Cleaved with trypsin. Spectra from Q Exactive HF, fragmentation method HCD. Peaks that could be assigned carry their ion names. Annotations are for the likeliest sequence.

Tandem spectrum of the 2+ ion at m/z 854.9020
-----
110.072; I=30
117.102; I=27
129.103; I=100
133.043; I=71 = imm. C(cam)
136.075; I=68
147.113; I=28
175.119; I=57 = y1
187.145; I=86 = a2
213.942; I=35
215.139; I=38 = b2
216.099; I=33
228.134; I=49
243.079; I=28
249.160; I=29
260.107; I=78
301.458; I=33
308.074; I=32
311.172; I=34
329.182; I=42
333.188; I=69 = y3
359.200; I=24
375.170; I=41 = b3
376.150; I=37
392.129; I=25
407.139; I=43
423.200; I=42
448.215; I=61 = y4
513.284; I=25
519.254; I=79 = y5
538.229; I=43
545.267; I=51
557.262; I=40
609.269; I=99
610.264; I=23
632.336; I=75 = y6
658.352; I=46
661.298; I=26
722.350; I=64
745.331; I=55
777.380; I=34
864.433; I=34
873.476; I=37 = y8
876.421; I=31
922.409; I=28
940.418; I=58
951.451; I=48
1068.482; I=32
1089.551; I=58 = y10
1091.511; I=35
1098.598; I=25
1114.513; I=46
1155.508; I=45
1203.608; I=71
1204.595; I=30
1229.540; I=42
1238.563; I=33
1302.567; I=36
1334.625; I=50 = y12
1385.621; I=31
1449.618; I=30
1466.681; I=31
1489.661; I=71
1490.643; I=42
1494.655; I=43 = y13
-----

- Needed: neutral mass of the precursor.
  1707.789 Da, where the mass equals 2 times (m/z − 1.00728).

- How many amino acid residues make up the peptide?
  Peptide length = 15 residues.

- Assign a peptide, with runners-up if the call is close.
  TLC[Carbamidomethyl]MNSEQILADGTR (prob. 0.99)

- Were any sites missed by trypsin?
  Zero missed sites.

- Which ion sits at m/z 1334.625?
  Ion y12 is the peak at m/z 1334.625: the last 12 residues (MNSEQILADGTR), charge 1+.

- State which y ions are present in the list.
  y1, y3, y4, y5, y6, y8, y10, y12 and y13.